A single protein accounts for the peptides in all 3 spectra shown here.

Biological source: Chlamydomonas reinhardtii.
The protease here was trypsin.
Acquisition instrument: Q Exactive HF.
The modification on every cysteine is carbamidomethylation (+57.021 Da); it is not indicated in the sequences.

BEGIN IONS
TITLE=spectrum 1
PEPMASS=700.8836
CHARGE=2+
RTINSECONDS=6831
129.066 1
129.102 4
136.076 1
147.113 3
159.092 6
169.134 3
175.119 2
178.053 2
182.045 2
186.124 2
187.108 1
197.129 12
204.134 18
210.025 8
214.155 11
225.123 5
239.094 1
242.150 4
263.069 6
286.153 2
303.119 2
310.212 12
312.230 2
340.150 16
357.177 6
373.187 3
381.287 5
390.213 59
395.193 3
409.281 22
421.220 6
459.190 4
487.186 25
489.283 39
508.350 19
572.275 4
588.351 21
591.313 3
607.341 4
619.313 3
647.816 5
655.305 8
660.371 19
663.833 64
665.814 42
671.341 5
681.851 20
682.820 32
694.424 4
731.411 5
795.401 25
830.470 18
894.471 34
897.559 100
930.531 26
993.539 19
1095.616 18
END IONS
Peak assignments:
y1 147.113
y2 204.134
y3 390.213
y4 489.283
y5 588.351
y8 897.559
b2 242.150
b3 357.177
y1-H2O 129.102
y2-H2O 186.124
y2-NH3 187.108
y3-NH3 373.187
y10-CH4SO 1095.616
b2-NH3 225.123
b3-NH3 340.150
b4-NH3 487.186
b7-H2O 795.401
b8-H2O 894.471
b9-H2O 993.539
a2 214.155
internal PV-CO 169.134
internal PV 197.129
internal DM[Oxidation] 263.069
internal VW 286.153
internal PVL 310.212
internal VLV 312.230
internal PVLV 409.281
internal DM[Oxidation]PV 459.190
internal PVLVV 508.350
internal PVLVVW 694.424
imm(W) 159.092
Assignment: QLDM[Oxidation]PVLVVWGK (confidence 99%)

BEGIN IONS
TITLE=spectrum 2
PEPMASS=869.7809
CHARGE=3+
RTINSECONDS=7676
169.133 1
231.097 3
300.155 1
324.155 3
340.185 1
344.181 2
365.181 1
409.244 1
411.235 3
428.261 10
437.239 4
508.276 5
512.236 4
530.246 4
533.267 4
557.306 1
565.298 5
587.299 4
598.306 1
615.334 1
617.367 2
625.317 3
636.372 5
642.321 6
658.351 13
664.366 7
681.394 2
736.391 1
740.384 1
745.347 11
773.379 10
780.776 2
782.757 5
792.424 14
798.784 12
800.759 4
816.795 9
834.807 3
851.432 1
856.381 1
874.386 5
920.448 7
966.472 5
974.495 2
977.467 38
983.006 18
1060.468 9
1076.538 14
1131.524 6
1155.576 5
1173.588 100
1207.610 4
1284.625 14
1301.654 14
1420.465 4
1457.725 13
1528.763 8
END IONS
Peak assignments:
y4 428.261
y5 557.306
y6 658.351
y7 773.379
y8 920.448
y9 977.467
y10 1076.538
y11 1173.588
y11^2 587.299
y12 1301.654
y14 1457.725
y15 1528.763
y19^2 983.006
b2 231.097
b3 344.181
b5 530.246
b7 740.384
b9 966.472
b12 1207.610
y4-NH3 411.235
y11-H2O 1155.576
y12-NH3 1284.625
y12-H2O^2 642.321
y19-NH3^2 974.495
b5-H2O 512.236
b6-H2O 625.317
internal LAD 300.155
internal PPE 324.155
internal PEL 340.185
internal LPPE 437.239
internal PPELA 508.276
internal PPELAG 565.298
Assignment: TELADLPPELAGVQPVGFDTEPGVR (confidence 99%)

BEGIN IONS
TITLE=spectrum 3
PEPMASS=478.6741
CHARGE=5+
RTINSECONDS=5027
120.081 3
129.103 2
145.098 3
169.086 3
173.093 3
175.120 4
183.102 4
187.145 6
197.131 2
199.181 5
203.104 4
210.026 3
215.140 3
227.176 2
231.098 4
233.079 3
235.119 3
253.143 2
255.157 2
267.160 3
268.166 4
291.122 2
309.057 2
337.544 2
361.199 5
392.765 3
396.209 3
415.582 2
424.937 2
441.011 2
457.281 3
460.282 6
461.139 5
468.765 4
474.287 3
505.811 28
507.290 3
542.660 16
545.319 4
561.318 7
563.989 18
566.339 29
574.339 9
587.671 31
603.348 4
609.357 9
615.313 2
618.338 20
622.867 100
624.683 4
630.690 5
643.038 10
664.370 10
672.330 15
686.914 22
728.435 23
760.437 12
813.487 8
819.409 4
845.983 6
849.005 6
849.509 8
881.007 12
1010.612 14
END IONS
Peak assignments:
y1 175.120
y7^2 392.765
y8^2 457.281
y9 1010.612
y9^2 505.811
y9^3 337.544
y10^2 574.339
y11^2 622.867
y11^3 415.582
y12^2 686.914
y13^2 760.437
y13^3 507.290
y15^3 563.989
y16^2 881.007
y16^3 587.671
y17^3 630.690
y18^3 664.370
b2 173.093
y13-CH4SO^2 728.435
y16-CH4SO^2 849.005
b3-H2O 268.166
a2 145.098
internal TL-CO 187.145
internal TL-H2O 197.131
internal LL-CO 199.181
internal TE-CO 203.104
internal TL 215.140
internal LL 227.176
internal TE 231.098
internal PH 235.119
y16-CH4SO^2 iso1 849.509
Assignment: ATLLTEAGLM[Oxidation]KPHPEVVAALRR (confidence 99%)

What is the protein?
AB hydrolase-1 domain-containing protein (CHLRE_12g540550v5, A0A2K3D6X9).

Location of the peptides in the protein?
TELADLPPELAGVQPVGFDTEPGVR (67-91), ATLLTEAGLMKPHPEVVAALRR (293-314), QLDMPVLVVWGK (315-326).

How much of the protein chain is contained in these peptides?
12% of the sequence (59 out of 490 residues).